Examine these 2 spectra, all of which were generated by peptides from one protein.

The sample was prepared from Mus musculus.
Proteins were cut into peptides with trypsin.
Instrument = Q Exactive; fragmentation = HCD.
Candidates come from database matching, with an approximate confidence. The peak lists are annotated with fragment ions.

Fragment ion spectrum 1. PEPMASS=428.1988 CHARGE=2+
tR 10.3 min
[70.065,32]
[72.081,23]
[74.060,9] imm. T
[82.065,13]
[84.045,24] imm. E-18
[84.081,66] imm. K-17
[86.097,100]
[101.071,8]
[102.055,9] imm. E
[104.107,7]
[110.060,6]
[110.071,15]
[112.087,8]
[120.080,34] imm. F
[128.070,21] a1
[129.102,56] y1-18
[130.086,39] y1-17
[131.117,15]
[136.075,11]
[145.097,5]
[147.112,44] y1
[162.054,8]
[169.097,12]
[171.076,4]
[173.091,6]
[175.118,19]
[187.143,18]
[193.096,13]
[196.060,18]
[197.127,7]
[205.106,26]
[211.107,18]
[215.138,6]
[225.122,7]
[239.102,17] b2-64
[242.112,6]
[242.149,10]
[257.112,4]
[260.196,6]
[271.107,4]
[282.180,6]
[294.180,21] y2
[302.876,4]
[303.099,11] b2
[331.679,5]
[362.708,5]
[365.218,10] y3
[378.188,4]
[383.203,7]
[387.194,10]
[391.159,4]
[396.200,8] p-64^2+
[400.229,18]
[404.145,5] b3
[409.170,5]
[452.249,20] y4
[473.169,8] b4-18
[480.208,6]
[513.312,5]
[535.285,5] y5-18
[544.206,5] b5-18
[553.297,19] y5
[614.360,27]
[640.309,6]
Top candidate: [Delta:H(2)C(2)]-EM[Oxidation]TSAFK
P(correct): 0.90

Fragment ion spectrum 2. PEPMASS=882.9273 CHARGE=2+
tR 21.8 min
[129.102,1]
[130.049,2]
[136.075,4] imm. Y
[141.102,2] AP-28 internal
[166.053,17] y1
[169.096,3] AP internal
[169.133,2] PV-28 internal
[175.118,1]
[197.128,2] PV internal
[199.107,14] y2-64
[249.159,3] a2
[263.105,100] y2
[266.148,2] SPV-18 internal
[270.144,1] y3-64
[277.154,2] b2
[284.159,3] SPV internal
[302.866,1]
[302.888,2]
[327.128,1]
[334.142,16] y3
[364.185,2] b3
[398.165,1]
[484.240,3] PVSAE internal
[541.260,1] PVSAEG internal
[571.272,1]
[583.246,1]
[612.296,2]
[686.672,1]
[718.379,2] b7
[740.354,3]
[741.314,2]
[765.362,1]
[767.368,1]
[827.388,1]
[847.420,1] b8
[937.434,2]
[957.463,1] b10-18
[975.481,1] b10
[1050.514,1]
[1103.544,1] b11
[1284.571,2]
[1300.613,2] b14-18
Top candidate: YLSPVSAEGAQGGTIAPM[Oxidation]
P(correct): 0.95

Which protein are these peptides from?
Methylcrotonoyl-CoA carboxylase subunit alpha, mitochondrial (Mccc1, Q99MR8).

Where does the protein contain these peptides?
EMTSAFK (517-523), YLSPVSAEGAQGGTIAPM (632-649).

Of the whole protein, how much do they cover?
They account for 25 of the protein's 717 residues (3%).